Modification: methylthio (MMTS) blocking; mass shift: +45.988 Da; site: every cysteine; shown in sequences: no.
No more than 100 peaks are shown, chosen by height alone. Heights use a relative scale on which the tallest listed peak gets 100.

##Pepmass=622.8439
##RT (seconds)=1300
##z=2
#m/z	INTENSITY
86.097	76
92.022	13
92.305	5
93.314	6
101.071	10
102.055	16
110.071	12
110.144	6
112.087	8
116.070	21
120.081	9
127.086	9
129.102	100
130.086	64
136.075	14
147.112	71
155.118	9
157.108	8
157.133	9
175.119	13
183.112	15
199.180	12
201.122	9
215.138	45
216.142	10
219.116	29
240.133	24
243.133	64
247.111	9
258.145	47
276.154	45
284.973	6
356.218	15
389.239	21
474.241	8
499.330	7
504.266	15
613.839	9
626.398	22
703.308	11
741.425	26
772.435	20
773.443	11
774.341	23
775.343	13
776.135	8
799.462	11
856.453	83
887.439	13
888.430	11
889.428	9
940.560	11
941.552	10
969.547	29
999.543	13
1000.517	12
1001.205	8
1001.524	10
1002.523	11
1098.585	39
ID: RLVSAVN(deam)DIEK - high, 99%
Mods: deamidation on N7
Calculated monoisotopic mass: 1243.6772 Da
Explained intensity: 60%
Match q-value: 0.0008
From protein: arginine kinase (LOC103508767, A0A3Q0J1H2)
Protein positions: 275-285
Observed mass: 1243.673 Da
Peak labels:
147.112	y1
276.154	y2
389.239	y3
504.266	y4
626.398	b6
741.425	b7
856.453	b8
1098.585	b10
129.102	y1-H2O
130.086	y1-NH3
258.145	y2-H2O
613.839	p-H2O++
215.138	int(IE-CO)
243.133	int(IE)
86.097	imm(L/I)
102.055	imm(E)
112.087	imm(R-NH3)
216.142	int(IE-CO) M+1

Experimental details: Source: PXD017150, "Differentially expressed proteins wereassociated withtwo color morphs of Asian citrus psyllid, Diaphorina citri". Sample origin: Diaphorina citri. The proteins underwent trypsin digestion. Spectra from Q Exactive.